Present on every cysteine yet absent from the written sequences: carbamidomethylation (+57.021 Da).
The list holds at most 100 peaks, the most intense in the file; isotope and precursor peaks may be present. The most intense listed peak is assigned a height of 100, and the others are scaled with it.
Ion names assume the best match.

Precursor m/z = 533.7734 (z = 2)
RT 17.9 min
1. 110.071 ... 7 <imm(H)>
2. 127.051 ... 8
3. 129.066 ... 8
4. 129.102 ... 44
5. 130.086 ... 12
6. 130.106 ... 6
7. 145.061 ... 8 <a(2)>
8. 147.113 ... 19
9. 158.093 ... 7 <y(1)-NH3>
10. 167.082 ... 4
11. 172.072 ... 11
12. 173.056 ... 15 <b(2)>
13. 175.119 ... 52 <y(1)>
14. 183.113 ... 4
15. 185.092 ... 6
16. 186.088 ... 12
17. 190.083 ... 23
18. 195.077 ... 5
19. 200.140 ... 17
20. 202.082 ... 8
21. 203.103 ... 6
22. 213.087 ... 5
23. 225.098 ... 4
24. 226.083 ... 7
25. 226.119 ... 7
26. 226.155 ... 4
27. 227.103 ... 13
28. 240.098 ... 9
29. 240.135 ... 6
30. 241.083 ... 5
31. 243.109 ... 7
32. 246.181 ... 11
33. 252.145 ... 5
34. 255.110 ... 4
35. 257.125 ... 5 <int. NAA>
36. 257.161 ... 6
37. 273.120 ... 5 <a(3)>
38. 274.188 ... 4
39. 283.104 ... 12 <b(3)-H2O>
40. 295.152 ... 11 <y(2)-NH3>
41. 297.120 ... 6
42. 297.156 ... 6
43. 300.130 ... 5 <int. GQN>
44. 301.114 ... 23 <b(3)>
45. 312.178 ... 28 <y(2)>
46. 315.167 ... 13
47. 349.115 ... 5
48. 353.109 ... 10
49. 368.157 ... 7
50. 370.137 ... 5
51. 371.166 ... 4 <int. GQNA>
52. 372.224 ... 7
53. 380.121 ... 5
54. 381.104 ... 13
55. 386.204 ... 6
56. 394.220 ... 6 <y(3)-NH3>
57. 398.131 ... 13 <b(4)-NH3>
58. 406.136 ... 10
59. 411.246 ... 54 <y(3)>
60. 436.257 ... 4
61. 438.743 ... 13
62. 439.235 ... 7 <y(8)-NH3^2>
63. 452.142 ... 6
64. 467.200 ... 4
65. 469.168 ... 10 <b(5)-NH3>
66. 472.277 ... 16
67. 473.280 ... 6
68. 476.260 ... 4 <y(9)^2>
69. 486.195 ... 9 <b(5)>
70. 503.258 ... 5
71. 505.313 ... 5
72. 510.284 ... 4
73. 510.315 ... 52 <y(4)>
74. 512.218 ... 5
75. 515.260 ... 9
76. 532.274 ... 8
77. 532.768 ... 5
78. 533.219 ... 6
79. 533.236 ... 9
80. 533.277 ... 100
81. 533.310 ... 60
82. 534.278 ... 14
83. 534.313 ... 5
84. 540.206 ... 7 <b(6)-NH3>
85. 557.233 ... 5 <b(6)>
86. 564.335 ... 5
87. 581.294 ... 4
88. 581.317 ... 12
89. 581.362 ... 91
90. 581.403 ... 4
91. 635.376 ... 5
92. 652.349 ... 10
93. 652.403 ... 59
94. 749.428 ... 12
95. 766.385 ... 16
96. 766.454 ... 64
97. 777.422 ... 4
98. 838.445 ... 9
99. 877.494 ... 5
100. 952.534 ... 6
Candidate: N[Deamidated]GQNAAVVHR (prob. 0.99)
Elemental formula: C43H71N17O15
Precursor mass error: +0.6 ppm
Explained intensity: 26%
Residues whose order the peaks leave open: N4-A5

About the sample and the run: Organism(s): Homo sapiens. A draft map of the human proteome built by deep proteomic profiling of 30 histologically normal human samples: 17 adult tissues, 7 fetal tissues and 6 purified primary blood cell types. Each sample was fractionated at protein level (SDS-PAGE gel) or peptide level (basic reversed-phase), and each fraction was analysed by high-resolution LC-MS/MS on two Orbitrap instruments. Conditions of this sample: clinical group: histologically normal; time: adult; material: adrenal gland; extract: SDS-PAGE gel protein fractionation; method: gel fractionation, LTQ Orbitrap Elite; fraction: 11. Protease for the digest: trypsin. Peptide fragmentation: HCD.